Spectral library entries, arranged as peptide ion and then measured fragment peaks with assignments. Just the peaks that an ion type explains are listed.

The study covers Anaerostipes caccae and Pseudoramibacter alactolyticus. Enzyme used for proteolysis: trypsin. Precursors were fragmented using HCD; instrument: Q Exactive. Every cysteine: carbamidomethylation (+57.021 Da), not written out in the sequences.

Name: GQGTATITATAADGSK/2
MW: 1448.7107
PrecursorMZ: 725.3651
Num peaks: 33
101.072 11 immonium Q
129.102 16 y1-H2O
141.066 5 internal GT-H2O
147.112 11 y1
158.092 7 a2
159.077 7 internal GT
169.061 19 b2-NH3
186.088 42 b2
226.082 7 b3-NH3
243.109 13 b3
244.131 6 internal ATA
291.166 23 y3
326.145 12 b4-H2O
327.128 6 b4-NH3
331.161 5 internal GTAT
344.157 6 b4
397.181 11 b5-H2O
398.169 9 b5-NH3
406.192 15 y4
477.230 18 y5
498.234 12 b6-H2O
531.237 6 y6-NH3
548.270 21 y6
623.812 6 y14-H2O++
649.315 31 y7
720.351 25 y8
803.389 6 y9-H2O
821.399 100 y9
934.483 46 y10
1035.531 67 y11
1106.564 40 y12
1207.612 6 y13
1264.634 26 y14
Assignment confidence: near certain, 99%

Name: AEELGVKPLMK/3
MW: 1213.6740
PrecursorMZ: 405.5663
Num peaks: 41
84.045 21 immonium E-H2O
84.081 51 immonium K-NH3
86.097 45 immonium L/I
101.108 3 immonium K
102.055 60 immonium E
104.053 20 immonium M
129.102 100 y1-H2O
130.086 34 y1-NH3
143.118 3 internal LG-CO
147.113 44 y1
157.097 3 internal GV
171.113 3 internal LG
173.092 88 a2
183.150 7 internal PL-CO
201.087 43 b2
211.144 14 internal PL
215.139 36 internal EL-CO
225.123 8 internal EL-H2O
231.097 18 internal EE-CO
241.082 11 internal EE-H2O
243.134 4 internal EL
259.092 21 internal EE
260.143 5 y2-H2O
278.153 21 y2
300.156 5 internal ELG
330.128 6 b3
339.238 11 internal KPL
342.183 9 internal PLM
386.740 13 y7++
391.237 4 y3
443.283 20 y8++
470.280 14 y4-H2O
488.290 55 y4
498.798 14 y9-H2O++
507.805 6 y9++
563.320 10 y10-H2O++
572.325 5 y10++
616.385 19 y5
715.455 5 y6
772.474 34 y7
885.559 8 y8
Assignment confidence: near certain, 99%

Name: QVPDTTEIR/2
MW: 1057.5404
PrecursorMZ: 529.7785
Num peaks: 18
74.061 8 immonium T
84.045 8 immonium E-H2O
86.097 93 immonium L/I
101.071 12 a1
112.087 8 immonium R-NH3
175.119 27 y1
185.091 7 internal PD-CO
200.139 81 a2
210.123 19 b2-H2O
213.086 16 internal PD
228.134 13 b2
288.202 13 y2
407.206 7 y7-H2O++
416.210 12 y7++
518.286 6 y4
619.337 21 y5
734.369 21 y6
831.419 100 y7
Assignment confidence: near certain, 99%